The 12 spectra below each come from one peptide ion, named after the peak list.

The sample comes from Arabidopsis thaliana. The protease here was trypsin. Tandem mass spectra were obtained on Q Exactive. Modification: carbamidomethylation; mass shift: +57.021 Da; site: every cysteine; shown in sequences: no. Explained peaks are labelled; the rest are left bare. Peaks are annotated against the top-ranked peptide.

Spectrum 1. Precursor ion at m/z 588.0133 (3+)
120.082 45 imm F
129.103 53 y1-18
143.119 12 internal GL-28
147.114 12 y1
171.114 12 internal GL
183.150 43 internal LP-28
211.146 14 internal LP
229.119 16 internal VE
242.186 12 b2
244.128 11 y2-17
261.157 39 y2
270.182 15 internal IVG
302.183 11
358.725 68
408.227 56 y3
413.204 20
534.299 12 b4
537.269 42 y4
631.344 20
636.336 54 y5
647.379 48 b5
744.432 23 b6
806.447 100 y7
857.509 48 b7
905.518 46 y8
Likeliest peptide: IKEYLPIVGLVEFNK
Estimated probability: 99%
Theoretical neutral mass: 1761.0077 Da
Precursor error: +5.9 ppm
Matched intensity: 86%
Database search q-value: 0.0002

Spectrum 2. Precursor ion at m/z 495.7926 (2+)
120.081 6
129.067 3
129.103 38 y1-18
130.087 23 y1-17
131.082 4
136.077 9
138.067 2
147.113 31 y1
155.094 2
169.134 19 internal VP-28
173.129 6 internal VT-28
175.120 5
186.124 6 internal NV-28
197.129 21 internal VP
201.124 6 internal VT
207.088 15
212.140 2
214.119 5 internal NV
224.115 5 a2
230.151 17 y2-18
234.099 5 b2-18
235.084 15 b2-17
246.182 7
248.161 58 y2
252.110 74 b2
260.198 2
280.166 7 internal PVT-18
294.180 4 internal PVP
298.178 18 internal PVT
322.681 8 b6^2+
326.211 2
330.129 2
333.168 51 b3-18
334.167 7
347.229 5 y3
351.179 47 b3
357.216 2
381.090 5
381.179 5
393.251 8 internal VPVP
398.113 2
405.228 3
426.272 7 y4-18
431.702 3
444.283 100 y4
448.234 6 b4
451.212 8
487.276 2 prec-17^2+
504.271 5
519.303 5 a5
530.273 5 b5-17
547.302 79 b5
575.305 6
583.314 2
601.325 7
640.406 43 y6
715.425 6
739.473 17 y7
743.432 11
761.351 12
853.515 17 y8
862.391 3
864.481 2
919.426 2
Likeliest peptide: HNVPVPVTK
Estimated probability: 99%
Theoretical neutral mass: 989.5658 Da
Precursor error: +4.9 ppm
Matched intensity: 83%
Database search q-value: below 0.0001

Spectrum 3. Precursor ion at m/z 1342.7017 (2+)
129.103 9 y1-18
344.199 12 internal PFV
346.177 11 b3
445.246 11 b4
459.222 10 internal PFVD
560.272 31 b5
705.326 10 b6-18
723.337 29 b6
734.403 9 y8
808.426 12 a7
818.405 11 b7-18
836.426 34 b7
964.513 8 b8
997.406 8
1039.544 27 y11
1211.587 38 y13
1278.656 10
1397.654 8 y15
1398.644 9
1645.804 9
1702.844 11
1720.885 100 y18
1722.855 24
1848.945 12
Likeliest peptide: TPFVDYLKPIIADGDTGFGGTTATVK
Estimated probability: 90%
Theoretical neutral mass: 2683.3745 Da
Precursor error: +5.3 ppm
Matched intensity: 82%
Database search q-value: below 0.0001

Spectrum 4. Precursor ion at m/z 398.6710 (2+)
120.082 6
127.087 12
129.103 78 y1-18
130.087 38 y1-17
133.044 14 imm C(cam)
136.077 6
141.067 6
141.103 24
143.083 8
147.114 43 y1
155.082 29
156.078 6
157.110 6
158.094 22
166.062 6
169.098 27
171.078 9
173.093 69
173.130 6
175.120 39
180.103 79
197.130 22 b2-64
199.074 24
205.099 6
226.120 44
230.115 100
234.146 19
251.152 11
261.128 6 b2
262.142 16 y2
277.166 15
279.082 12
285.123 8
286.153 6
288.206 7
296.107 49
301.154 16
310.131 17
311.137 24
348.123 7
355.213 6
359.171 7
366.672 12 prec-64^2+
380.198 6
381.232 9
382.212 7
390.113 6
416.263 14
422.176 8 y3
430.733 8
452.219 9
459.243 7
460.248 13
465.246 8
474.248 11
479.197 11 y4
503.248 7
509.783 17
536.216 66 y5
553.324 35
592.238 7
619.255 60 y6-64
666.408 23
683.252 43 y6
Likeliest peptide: IM[+15.9949]GGCDK
Estimated probability: 99%
Theoretical neutral mass: 795.3255 Da
Precursor error: +2.4 ppm
Matched intensity: 31%
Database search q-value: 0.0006

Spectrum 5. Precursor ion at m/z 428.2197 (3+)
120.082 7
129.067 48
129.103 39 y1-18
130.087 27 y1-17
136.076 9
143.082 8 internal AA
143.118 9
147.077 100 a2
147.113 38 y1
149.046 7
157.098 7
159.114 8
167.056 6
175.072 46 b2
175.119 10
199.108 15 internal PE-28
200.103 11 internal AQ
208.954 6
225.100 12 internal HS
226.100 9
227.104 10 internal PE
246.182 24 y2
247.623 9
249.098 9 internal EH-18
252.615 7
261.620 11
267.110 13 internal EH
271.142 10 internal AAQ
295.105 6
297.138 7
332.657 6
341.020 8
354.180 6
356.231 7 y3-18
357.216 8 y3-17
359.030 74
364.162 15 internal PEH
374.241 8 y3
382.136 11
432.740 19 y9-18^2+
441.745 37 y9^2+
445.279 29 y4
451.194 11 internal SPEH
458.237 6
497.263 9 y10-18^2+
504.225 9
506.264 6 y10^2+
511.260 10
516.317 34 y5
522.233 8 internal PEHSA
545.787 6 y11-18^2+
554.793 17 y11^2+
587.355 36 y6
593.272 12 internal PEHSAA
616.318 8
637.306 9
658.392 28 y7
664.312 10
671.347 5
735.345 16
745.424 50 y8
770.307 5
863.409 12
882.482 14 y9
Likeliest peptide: SSPEHSAAAAQVK
Estimated probability: 99%
Theoretical neutral mass: 1281.6313 Da
Precursor error: +4.6 ppm
Matched intensity: 66%
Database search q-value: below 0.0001

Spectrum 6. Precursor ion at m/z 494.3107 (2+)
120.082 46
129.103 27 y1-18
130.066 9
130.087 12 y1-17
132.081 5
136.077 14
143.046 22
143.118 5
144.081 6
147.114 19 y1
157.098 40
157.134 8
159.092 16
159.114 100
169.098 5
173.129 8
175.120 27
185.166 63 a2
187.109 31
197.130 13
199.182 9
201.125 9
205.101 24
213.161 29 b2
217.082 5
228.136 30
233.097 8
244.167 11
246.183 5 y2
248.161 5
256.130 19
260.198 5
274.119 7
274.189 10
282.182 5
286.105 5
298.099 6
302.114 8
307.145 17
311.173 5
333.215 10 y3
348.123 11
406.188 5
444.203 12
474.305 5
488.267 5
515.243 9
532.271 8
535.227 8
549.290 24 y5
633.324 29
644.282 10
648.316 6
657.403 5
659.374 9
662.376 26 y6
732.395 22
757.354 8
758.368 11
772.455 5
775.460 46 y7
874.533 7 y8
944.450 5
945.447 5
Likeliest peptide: LVILSESVK
Estimated probability: 99%
Theoretical neutral mass: 986.6012 Da
Precursor error: +5.7 ppm
Matched intensity: 27%
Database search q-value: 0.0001

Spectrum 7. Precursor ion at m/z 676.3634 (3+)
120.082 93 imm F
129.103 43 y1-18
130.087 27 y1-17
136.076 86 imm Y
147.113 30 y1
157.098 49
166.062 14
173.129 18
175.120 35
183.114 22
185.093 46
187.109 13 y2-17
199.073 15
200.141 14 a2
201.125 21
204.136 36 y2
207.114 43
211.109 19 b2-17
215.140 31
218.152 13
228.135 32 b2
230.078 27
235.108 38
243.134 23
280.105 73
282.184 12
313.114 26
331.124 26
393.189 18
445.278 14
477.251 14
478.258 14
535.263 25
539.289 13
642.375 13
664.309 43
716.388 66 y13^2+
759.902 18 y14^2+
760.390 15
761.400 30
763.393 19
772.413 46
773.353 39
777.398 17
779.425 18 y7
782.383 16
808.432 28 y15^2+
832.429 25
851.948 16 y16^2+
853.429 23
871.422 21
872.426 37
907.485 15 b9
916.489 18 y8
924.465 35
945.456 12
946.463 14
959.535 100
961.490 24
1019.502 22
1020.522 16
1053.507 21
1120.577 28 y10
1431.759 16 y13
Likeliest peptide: LNPSPSPTLGFHGYLLEGK
Estimated probability: 99%
Theoretical neutral mass: 2026.0524 Da
Precursor error: +7.9 ppm
Matched intensity: 33%
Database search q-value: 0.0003

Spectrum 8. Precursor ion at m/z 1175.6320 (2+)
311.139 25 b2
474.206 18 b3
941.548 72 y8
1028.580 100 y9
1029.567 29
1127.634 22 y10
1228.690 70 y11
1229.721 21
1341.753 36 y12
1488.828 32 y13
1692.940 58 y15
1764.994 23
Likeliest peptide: FYYIAGFFLTVSPESIQLVR
Estimated probability: 90%
Theoretical neutral mass: 2349.2409 Da
Precursor error: +3.6 ppm
Matched intensity: 86%
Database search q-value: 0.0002

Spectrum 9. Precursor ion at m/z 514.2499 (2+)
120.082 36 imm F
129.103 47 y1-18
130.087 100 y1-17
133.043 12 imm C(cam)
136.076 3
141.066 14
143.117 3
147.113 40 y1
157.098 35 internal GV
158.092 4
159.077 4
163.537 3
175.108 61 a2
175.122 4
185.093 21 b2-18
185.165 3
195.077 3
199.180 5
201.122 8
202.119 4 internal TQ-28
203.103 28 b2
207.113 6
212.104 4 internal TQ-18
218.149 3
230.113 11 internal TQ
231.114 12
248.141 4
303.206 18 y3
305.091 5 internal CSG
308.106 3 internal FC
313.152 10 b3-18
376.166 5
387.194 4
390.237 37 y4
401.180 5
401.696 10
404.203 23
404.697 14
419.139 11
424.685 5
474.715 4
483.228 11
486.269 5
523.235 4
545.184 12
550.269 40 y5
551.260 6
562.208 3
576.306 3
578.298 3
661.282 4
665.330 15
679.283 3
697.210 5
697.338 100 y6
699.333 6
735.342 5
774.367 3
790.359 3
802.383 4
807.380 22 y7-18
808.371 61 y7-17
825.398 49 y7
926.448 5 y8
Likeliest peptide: TTQFCSGVK
Estimated probability: 99%
Theoretical neutral mass: 1026.4804 Da
Precursor error: +4.7 ppm
Matched intensity: 75%
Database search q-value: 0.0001

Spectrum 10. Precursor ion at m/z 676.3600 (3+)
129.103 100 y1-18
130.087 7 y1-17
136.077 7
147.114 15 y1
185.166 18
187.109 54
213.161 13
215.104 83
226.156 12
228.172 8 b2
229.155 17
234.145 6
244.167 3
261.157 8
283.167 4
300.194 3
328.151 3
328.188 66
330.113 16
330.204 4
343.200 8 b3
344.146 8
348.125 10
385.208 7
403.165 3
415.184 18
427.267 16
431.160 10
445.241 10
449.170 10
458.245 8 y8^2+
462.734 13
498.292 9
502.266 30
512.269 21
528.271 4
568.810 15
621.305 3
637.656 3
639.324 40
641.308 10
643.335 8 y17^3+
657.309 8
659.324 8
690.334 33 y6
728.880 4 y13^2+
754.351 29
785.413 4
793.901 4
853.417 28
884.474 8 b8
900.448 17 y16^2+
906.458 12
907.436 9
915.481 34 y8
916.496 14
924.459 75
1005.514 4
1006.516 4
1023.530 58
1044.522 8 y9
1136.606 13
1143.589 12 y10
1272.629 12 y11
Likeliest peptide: VKDVEALEVEPKPETSEK
Estimated probability: 99%
Theoretical neutral mass: 2026.0470 Da
Precursor error: +5.5 ppm
Matched intensity: 26%
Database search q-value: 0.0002

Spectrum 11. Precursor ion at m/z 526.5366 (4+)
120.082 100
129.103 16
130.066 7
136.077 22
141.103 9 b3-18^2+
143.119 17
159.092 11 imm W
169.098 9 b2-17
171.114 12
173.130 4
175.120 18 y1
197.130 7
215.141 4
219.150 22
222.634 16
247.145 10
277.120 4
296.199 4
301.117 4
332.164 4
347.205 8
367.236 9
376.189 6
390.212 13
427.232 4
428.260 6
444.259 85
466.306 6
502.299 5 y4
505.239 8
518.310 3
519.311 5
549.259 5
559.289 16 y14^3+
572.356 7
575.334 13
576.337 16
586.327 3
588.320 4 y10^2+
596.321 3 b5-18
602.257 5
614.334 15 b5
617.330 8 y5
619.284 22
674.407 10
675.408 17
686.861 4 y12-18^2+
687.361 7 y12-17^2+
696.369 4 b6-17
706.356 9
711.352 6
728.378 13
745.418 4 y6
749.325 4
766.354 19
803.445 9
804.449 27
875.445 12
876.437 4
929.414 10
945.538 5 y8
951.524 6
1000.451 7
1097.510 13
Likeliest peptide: KGLEWVNTTESLKDVIDR
Estimated probability: 90%
Theoretical neutral mass: 2102.1008 Da
Precursor error: +7.8 ppm
Matched intensity: 16%
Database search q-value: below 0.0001

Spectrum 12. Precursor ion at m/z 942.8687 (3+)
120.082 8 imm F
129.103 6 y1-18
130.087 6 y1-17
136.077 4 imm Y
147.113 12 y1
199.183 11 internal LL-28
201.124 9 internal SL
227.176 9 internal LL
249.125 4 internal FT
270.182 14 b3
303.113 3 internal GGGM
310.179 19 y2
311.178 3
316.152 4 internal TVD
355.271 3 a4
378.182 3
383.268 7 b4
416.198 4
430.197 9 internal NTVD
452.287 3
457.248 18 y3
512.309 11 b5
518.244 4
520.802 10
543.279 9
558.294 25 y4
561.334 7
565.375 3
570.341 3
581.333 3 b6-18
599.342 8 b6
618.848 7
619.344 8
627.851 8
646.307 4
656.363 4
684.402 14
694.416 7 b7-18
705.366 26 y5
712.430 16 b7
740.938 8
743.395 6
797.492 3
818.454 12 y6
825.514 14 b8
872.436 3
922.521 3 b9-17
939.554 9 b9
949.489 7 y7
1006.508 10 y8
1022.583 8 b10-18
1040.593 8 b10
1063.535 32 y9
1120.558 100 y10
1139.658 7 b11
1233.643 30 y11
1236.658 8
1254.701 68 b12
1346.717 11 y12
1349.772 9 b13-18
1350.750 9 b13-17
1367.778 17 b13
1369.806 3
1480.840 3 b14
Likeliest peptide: IGVIESLLNTVDILLLGGGMIFTFYK
Estimated probability: 99%
Theoretical neutral mass: 2825.5653 Da
Precursor error: +6.7 ppm
Matched intensity: 83%
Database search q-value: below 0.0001